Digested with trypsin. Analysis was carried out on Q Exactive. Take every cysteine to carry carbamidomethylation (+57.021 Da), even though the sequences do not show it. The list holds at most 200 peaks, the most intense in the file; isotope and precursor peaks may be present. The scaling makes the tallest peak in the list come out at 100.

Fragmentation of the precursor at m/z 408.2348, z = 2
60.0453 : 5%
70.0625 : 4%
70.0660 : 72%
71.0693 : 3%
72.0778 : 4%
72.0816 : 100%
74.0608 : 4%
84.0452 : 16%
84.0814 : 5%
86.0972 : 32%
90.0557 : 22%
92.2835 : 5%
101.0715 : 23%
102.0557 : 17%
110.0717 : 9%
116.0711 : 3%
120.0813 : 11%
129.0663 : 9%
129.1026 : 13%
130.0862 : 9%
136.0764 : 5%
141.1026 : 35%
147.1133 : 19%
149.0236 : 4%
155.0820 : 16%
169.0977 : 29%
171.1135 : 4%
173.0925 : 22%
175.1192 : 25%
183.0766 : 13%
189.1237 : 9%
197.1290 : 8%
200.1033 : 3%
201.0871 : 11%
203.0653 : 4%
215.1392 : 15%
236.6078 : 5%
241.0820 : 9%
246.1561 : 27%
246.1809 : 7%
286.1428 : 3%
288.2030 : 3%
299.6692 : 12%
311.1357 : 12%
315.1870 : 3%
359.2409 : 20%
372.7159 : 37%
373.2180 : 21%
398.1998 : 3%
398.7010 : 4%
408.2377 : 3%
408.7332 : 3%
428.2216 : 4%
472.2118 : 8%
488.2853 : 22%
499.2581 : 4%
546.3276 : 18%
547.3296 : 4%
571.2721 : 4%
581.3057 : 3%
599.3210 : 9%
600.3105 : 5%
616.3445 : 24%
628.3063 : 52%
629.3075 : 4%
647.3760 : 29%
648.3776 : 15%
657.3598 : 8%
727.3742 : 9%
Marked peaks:
y1 147.1133
y2 246.1809
y6 546.3276
y7 647.3760
y8 2+ 372.7159
b2 169.0977
b5 428.2216
b6 499.2581
y1-H2O 129.1026
y1-NH3 130.0862
y7-H2O 2+ 315.1870
a2 141.1026
prec 2+ 408.2377
internal PTS 286.1428
immonium S 60.0453
immonium P 70.0660
immonium V 72.0816
immonium T 74.0608
immonium K-NH3 84.0814
immonium P M+1 71.0693
y8 2+ M+1 373.2180
y6 M+1 547.3296
y7 M+1 648.3776
Leading candidate: APTSAAAVK
Assignment confidence: 0.99
Close rivals: none
Monoisotopic mass: 814.4549 Da
Intensity explained: 45%
Backbone bonds with an ion: 7 of 8
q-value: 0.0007
Source protein: Diatom pyrenoid component 2 domain-containing protein (THAPSDRAFT_21081, B8BSI9)
Position in protein: 346-354
Residues whose order the peaks leave open: S4-A5